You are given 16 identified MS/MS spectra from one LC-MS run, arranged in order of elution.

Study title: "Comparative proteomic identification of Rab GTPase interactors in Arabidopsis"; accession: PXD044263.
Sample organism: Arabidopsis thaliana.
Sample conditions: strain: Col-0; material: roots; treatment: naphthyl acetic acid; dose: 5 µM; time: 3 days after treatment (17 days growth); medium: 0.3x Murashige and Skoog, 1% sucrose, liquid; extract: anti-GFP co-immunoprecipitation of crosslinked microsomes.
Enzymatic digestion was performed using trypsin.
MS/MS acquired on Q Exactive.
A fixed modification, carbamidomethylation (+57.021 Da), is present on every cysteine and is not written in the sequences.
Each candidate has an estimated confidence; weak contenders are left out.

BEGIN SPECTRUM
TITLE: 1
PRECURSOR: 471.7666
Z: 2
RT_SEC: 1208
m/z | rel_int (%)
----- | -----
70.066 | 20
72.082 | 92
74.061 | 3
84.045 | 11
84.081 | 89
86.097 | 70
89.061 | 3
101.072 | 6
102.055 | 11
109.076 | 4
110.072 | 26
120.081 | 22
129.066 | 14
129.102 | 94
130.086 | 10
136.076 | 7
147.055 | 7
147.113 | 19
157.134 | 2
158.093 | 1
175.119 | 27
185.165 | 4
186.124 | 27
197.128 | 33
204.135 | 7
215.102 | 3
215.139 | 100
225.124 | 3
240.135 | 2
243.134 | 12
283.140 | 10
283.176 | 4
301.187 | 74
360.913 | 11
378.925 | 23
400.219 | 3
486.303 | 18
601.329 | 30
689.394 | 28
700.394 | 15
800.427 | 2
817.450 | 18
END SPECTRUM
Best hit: EIVDGKPGK (secure, 99%)
PTMs: none; Precursor mass error: +0.5 ppm; Backbone bonds with an ion: 6 of 8; Order not shown by the fragments: E1-I2, G5-K6
Annotation:
ion	m/z
immonium P	70.066
immonium V	72.082
immonium E-H2O	84.045
immonium K-NH3	84.081
immonium L/I	86.097
a1	102.055
y1-H2O	129.102
y1-NH3	130.086
y1	147.113
y2-H2O	186.124
y2	204.135
internal VD	215.102
a2	215.139
b2-H2O	225.124
b2	243.134
y3-H2O	283.176
y3	301.187
internal VDGK	400.219
y5	486.303
y6	601.329
y7	700.394

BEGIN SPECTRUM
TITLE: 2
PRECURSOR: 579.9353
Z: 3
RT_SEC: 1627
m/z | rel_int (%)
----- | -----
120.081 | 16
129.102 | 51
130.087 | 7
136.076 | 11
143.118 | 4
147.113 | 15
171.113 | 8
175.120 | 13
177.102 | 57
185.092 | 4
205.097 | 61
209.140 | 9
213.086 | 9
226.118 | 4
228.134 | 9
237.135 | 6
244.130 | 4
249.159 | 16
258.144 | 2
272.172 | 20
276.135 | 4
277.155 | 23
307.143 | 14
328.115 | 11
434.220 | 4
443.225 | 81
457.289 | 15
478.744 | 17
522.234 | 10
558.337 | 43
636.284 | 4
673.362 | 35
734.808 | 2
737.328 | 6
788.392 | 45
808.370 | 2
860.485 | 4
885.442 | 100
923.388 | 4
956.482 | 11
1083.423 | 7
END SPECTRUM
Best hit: LGVAADKCDATNSQCK (probable, 90%)
PTMs: only the fixed ones; Precursor mass error: +1.1 ppm; Backbone bonds with an ion: 10 of 15; Order not shown by the fragments: L1-G2, A4-K7, S13-Q14
Annotation:
ion	m/z
y1-H2O	129.102
y1-NH3	130.087
a2	143.118
y1	147.113
b2	171.113
y2	307.143
y4	522.234
y5	636.284
y13 2+	734.808
y6	737.328
y7	808.370
y8	923.388
y9	1083.423
Looks chimeric with: GFAPDDTGKPR, charge 2, m/z 580.79; its peaks: y1 175.120, b2 205.097, y2 272.172, b3 276.135, y4 457.289, y5 558.337, y6 673.362, y7 788.392, y8 885.442, y9 956.482

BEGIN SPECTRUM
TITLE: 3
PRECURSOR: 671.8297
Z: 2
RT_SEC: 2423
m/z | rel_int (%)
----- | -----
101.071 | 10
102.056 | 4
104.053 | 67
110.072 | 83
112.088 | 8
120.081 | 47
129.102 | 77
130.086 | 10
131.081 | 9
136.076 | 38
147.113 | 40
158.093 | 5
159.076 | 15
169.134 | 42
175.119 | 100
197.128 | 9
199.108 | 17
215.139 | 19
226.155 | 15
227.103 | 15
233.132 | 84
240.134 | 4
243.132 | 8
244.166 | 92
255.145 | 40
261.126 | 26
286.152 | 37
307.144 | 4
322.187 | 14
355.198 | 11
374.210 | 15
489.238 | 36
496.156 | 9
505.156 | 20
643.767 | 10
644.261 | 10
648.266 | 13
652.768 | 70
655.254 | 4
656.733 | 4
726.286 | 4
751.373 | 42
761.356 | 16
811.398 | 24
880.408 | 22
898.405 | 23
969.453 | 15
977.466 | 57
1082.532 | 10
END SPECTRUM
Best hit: M[Oxidation]ILAHLCDEPK (secure, 99%)
PTMs: oxidation on M1; Precursor mass error: +2.0 ppm; Backbone bonds with an ion: 7 of 10; Order not shown by the fragments: M1-I2, C7-E9
Annotation:
ion	m/z
immonium E	102.056
immonium M	104.053
immonium H	110.072
y1-H2O	129.102
y1-NH3	130.086
y1	147.113
b2-CH4SO	197.128
y2-H2O	226.155
a2	233.132
y2	244.166
b2	261.126
internal LAH	322.187
y3-H2O	355.198
b3	374.210
y5	648.266
y6	761.356
y7-H2O	880.408
y7	898.405
y8	969.453
y9	1082.532

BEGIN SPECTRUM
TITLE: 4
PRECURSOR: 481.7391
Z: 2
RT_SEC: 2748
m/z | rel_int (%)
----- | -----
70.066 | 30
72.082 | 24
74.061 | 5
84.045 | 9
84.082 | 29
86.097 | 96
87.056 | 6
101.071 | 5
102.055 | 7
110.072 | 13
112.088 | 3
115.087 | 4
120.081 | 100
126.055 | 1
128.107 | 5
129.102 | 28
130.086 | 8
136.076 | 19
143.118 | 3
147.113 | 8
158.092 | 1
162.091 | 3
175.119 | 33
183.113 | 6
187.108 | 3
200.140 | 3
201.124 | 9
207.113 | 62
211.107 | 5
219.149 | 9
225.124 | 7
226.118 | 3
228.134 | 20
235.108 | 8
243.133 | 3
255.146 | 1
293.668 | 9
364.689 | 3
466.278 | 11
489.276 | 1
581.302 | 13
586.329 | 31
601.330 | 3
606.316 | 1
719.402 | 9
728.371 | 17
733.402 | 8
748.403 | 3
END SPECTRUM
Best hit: SFFDKYR (secure, 98%)
PTMs: none; Precursor mass error: -2.2 ppm; Backbone bonds with an ion: 4 of 6; Order not shown by the fragments: S1-F2, K5-Y6
Annotation:
ion	m/z
immonium K-NH3	84.082
immonium R-NH3	112.088
immonium F	120.081
immonium Y	136.076
y1-NH3	158.092
y1	175.119
a2	207.113
b2	235.108
y5 2+	364.689
y3	466.278
y4	581.302
y5	728.371

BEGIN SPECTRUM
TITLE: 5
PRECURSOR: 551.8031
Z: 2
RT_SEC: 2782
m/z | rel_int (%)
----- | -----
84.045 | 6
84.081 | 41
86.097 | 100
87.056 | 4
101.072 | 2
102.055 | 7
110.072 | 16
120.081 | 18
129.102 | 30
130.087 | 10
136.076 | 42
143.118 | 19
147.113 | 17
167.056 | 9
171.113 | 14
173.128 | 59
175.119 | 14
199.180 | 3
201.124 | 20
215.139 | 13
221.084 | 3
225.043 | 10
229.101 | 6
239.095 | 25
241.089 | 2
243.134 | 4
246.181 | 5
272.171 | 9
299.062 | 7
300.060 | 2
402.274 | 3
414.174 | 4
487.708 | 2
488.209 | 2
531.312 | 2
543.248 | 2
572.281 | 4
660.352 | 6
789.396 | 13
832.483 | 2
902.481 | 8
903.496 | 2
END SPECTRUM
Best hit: SLIEEEGVVK (secure, 99%)
PTMs: none; Precursor mass error: -0.1 ppm; Backbone bonds with an ion: 7 of 9; Order not shown by the fragments: S1-L2, G7-V8
Annotation:
ion	m/z
immonium E-H2O	84.045
immonium K-NH3	84.081
immonium L/I	86.097
immonium E	102.055
y1-H2O	129.102
y1-NH3	130.087
y1	147.113
a2	173.128
b2	201.124
internal IE-CO	215.139
internal IE	243.134
y2	246.181
y4	402.274
y5	531.312
y6	660.352
y7	789.396
y8	902.481

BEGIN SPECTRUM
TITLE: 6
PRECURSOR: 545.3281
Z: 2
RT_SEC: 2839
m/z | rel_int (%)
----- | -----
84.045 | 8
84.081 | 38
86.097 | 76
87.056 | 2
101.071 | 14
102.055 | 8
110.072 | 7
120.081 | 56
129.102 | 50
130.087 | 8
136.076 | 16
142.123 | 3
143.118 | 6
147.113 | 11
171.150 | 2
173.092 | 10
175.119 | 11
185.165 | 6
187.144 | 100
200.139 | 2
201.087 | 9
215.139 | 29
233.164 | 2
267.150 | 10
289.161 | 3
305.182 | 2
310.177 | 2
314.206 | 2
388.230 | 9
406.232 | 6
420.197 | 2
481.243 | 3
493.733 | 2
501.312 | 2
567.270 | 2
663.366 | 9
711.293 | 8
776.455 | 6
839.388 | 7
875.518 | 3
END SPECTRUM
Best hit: TLVIGTVTGTK (secure, 99%)
PTMs: none; Precursor mass error: -2.3 ppm; Backbone bonds with an ion: 6 of 10; Order not shown by the fragments: T1-L2, G5-V7, G9-T10
Annotation:
ion	m/z
immonium K-NH3	84.081
immonium L/I	86.097
y1-H2O	129.102
y1-NH3	130.087
y1	147.113
a2	187.144
b2	215.139
y3	305.182
b3	314.206
y4	406.232
y7	663.366
y8	776.455
y9	875.518

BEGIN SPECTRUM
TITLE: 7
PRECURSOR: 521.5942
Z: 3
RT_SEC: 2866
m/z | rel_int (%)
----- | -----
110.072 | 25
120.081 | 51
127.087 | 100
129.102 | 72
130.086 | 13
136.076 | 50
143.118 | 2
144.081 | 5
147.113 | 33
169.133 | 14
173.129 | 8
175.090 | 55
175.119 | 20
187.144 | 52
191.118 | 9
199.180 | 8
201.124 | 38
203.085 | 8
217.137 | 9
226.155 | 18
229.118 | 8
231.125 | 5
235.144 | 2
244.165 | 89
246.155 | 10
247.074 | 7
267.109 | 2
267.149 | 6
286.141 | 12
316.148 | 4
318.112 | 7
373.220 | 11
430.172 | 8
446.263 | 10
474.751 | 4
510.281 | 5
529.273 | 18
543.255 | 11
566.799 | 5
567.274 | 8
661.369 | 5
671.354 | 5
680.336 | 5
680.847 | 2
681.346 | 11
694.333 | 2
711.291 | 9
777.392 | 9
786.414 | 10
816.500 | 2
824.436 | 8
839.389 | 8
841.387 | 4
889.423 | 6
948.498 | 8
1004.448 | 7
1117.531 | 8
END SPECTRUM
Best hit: AMDLSMKHEYLPK (secure, 99%)
PTMs: none; Precursor mass error: -1.6 ppm; Backbone bonds with an ion: 6 of 12; Order not shown by the fragments: A1-M2, S5-K7, H8-L11
Annotation:
ion	m/z
immonium H	110.072
y1-H2O	129.102
y1-NH3	130.086
immonium Y	136.076
y1	147.113
a2	175.090
b2	203.085
y2-H2O	226.155
y2	244.165
internal DLS	316.148
b3	318.112
internal HEY	430.172
internal HEYL	543.255
y9 2+	566.799
y11 2+	680.847
y6	786.414

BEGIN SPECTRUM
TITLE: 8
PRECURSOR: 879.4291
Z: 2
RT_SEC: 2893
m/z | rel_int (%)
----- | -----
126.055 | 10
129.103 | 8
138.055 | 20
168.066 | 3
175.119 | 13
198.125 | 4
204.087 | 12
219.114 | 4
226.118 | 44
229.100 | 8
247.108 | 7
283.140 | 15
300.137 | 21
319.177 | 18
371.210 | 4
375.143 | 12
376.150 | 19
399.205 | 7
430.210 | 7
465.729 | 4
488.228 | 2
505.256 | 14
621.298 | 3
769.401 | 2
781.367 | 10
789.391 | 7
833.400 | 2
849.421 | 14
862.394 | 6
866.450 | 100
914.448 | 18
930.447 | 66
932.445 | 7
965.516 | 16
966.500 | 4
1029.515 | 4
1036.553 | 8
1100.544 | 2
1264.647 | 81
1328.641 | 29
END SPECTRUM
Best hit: FGPQPMAVPPAQQM[Oxidation]SR (probable, 90%)
PTMs: oxidation on M14; Precursor mass error: +2.7 ppm; Backbone bonds with an ion: 6 of 15; Order not shown by the fragments: F1-Q4, P5-M6, P10-S15
Annotation:
ion	m/z
y1	175.119
b4	430.210
y8 2+	465.729
y7	833.400
y8-CH4SO	866.450
y8	930.447
y9-CH4SO	965.516
y9	1029.515
y10-CH4SO	1036.553
y10	1100.544
y12-CH4SO	1264.647
y12	1328.641

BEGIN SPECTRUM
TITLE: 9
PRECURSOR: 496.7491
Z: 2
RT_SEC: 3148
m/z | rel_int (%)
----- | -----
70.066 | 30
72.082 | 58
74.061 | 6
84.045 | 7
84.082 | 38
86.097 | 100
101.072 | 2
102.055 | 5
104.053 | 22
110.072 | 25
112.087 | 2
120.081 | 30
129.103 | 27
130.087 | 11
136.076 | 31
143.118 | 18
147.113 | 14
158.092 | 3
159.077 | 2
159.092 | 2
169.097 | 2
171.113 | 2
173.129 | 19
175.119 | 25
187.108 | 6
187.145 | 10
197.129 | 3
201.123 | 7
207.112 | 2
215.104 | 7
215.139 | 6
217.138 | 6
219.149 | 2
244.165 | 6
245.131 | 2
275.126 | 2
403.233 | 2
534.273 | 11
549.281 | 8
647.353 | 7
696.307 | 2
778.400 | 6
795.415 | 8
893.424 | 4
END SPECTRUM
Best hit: VDMLMVER (secure, 99%)
PTMs: none; Precursor mass error: +0.6 ppm; Backbone bonds with an ion: 6 of 7; Order not shown by the fragments: V6-E7
Annotation:
ion	m/z
immonium V	72.082
immonium E-H2O	84.045
immonium L/I	86.097
immonium E	102.055
immonium M	104.053
immonium R-NH3	112.087
y1-NH3	158.092
y1	175.119
a2	187.108
b2	215.104
internal ML-CO	217.138
internal ML	245.131
y3	403.233
y4	534.273
y5	647.353
y6	778.400
y7	893.424

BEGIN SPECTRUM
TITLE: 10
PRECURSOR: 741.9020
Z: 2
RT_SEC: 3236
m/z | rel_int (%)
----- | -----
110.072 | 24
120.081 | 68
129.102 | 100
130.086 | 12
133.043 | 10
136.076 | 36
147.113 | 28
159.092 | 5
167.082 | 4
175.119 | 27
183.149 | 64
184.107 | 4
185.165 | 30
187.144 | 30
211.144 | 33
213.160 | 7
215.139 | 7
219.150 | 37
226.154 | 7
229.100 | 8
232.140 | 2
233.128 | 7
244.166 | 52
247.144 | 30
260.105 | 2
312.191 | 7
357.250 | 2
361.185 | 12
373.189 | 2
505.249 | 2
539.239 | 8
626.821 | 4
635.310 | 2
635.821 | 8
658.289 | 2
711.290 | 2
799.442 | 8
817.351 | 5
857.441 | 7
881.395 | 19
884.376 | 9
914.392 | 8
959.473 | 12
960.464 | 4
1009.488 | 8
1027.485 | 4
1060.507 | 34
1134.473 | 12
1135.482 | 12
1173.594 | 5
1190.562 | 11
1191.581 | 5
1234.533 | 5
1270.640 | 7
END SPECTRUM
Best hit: LVPLTCGEQQLPK (secure, 99%)
PTMs: only the fixed ones; Precursor mass error: -1.2 ppm; Backbone bonds with an ion: 6 of 12; Order not shown by the fragments: L1-V2, T5-Q10
Annotation:
ion	m/z
y1-H2O	129.102
y1-NH3	130.086
immonium C(cam)	133.043
y1	147.113
a2	185.165
b2	213.160
y2-H2O	226.154
y2	244.166
internal PLT	312.191
y3	357.250
y11-H2O 2+	626.821
y11 2+	635.821
internal PLTCGE	658.289
y9	1060.507
y10	1173.594
y11	1270.640

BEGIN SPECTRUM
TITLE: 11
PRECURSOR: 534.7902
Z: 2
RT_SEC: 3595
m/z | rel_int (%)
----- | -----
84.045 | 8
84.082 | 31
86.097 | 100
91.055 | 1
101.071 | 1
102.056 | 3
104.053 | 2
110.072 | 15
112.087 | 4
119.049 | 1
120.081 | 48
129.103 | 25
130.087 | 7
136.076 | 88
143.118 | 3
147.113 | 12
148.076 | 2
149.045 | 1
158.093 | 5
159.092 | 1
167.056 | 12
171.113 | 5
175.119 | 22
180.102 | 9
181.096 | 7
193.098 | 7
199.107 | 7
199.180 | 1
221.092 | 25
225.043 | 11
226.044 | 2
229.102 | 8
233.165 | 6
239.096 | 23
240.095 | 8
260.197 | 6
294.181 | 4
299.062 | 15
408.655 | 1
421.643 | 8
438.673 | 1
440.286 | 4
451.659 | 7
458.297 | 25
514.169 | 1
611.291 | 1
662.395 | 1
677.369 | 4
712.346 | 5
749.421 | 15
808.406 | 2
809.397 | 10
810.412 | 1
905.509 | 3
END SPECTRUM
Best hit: YGVSGFPTLK (secure, 99%)
PTMs: none; Precursor mass error: +0.7 ppm; Backbone bonds with an ion: 6 of 9; Order not shown by the fragments: S4-F6, P7-T8
Annotation:
ion	m/z
immonium K-NH3	84.082
immonium L/I	86.097
immonium F	120.081
y1-H2O	129.103
y1-NH3	130.087
immonium Y	136.076
y1	147.113
internal PT-CO	171.113
internal PT-H2O	181.096
a2	193.098
internal PT	199.107
b2	221.092
y2	260.197
y5-H2O 2+	294.181
y4-H2O	440.286
y4	458.297
y7	749.421
y9	905.509

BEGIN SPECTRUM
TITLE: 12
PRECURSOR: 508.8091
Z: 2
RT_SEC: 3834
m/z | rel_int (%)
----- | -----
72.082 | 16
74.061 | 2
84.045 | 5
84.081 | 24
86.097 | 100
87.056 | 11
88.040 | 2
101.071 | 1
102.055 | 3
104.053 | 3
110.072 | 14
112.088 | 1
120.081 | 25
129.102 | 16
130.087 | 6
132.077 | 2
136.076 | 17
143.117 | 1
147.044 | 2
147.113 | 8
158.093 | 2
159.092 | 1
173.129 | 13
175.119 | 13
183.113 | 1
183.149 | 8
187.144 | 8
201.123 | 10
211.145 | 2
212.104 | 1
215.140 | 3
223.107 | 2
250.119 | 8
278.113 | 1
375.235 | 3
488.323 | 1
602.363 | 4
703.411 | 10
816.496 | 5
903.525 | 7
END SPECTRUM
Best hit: LSLTNLSLR (secure, 99%)
PTMs: none; Precursor mass error: +1.0 ppm; Backbone bonds with an ion: 7 of 8; Order not shown by the fragments: S7-L8
Annotation:
ion	m/z
immonium T	74.061
immonium L/I	86.097
immonium N	87.056
immonium R-NH3	112.088
y1-NH3	158.093
a2	173.129
y1	175.119
b2-H2O	183.113
internal LT-CO	187.144
b2	201.123
internal LT	215.140
y3	375.235
y4	488.323
y5	602.363
y6	703.411
y7	816.496
y8	903.525

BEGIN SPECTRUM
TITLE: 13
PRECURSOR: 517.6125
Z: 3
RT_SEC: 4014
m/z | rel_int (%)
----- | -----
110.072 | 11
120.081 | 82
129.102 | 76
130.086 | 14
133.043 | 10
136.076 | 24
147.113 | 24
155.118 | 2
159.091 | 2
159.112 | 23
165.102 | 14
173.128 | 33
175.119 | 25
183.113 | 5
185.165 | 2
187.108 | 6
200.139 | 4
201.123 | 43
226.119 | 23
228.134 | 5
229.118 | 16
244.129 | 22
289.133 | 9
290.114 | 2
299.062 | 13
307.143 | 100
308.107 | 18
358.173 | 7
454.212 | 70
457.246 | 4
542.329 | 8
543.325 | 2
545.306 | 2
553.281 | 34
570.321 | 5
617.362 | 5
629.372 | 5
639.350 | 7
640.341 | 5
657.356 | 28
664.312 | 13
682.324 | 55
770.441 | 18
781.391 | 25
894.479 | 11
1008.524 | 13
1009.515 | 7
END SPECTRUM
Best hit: LSVDKNLVEVFCK (secure, 99%)
PTMs: only the fixed ones; Precursor mass error: -1.1 ppm; Backbone bonds with an ion: 9 of 12; Order not shown by the fragments: L1-S2, V3-K5
Annotation:
ion	m/z
immonium F	120.081
y1-H2O	129.102
y1-NH3	130.086
immonium C(cam)	133.043
y1	147.113
internal SV-CO	159.112
a2	173.128
b2-H2O	183.113
internal SV	187.108
internal NL-CO	200.139
b2	201.123
internal NL	228.134
internal VE	229.118
internal DK	244.129
y2-H2O	289.133
y2-NH3	290.114
y2	307.143
internal FC	308.107
internal DKN	358.173
y3	454.212
y4	553.281
b6-H2O	639.350
b6	657.356
y5-H2O	664.312
y5	682.324
b7	770.441
y6	781.391
y7	894.479
y8	1008.524

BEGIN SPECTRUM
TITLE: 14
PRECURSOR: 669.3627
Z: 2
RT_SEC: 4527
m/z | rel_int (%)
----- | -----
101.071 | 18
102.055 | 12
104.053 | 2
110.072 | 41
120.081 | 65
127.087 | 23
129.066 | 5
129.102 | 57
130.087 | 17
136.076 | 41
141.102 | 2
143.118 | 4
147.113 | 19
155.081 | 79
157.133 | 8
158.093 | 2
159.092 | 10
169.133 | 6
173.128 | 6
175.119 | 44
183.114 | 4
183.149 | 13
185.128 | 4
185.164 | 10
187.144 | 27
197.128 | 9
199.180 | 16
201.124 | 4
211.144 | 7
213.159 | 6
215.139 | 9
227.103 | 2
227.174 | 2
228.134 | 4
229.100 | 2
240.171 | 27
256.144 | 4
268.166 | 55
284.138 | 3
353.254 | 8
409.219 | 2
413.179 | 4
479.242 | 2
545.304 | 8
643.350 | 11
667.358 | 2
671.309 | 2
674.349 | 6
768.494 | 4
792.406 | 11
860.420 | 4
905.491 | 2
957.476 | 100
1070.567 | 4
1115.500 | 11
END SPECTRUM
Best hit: GPIIPWELGAER (secure, 99%)
PTMs: none; Precursor mass error: -2.3 ppm; Backbone bonds with an ion: 7 of 11; Order not shown by the fragments: G1-P2, L8-E11
Annotation:
ion	m/z
internal GA-CO	101.071
immonium E	102.055
a2	127.087
internal GA	129.066
b2	155.081
y1-NH3	158.093
immonium W	159.092
y1	175.119
internal PI-CO	183.149
internal II-CO	199.180
internal PI	211.144
internal II	227.174
a3	240.171
internal PW-CO	256.144
b3	268.166
internal PW	284.138
internal PWE	413.179
y8 2+	479.242
y5	545.304
y6	674.349
y7	860.420
y8	957.476
y9	1070.567

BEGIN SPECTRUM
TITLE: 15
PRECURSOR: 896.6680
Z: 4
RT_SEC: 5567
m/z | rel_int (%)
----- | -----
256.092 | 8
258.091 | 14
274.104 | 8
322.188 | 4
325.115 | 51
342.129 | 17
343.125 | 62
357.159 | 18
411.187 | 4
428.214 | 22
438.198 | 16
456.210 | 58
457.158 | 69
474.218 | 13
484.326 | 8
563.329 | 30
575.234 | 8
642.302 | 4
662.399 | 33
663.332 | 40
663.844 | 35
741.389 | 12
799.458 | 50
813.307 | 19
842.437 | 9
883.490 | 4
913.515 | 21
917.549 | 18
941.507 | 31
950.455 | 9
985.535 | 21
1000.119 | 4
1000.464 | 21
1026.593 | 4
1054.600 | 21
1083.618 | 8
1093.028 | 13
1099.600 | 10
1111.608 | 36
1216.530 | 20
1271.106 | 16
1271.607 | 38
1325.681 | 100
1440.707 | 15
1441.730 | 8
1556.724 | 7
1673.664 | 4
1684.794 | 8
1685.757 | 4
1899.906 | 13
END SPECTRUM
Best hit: DGTSIIPEDDPCVWVSKEDDPENWHVQIFR (probable, 90%)
PTMs: only the fixed ones; Precursor mass error: +1.9 ppm; Backbone bonds with an ion: 13 of 29; Order not shown by the fragments: D1-T3, S4-I5, I6-D10, P11-V13, W14-K17, E18-D19, P21-E22, Q27-I28, F29-R30
Annotation:
ion	m/z
b3-H2O	256.092
internal PC	258.091
b3	274.104
y2	322.188
internal PED	342.129
b4-H2O	343.125
internal PCV	357.159
b5-H2O	456.210
internal PEDD	457.158
b5	474.218
y4	563.329
y5	662.399
y10 2+	663.332
y6	799.458
b17 2+	950.455
y7	985.535
y17 2+	1093.028
y8	1099.600
y20 2+	1271.106
y20 2+ 13C	1271.607
y10	1325.681
y11	1440.707
y13	1684.794
b17	1899.906

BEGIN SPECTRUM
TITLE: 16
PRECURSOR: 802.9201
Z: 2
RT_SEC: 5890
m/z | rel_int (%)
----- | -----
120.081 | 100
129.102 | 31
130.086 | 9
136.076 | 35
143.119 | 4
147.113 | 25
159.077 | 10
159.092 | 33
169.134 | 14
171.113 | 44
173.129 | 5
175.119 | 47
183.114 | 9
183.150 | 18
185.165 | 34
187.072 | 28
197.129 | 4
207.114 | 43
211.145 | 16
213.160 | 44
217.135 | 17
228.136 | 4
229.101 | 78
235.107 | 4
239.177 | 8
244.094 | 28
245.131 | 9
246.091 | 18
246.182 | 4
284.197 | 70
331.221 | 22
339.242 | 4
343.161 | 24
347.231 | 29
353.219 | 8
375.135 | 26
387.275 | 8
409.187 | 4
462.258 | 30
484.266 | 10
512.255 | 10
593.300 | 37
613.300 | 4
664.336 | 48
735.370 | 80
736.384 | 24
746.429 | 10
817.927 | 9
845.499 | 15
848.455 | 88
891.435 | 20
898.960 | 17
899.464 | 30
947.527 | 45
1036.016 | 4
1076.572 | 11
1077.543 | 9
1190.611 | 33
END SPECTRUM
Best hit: IGLMNEVLAAMDTVK (secure, 99%)
PTMs: none; Precursor mass error: -3.6 ppm; Backbone bonds with an ion: 13 of 14; Order not shown by the fragments: I1-G2
Annotation:
ion	m/z
y1-H2O	129.102
y1-NH3	130.086
a2	143.119
y1	147.113
b2	171.113
y2	246.182
b3	284.197
internal NEV	343.161
y3	347.231
internal MNE	375.135
y4	462.258
b5-NH3	512.255
y5	593.300
y6	664.336
y7	735.370
y8	848.455
y9	947.527
y10	1076.572
y11	1190.611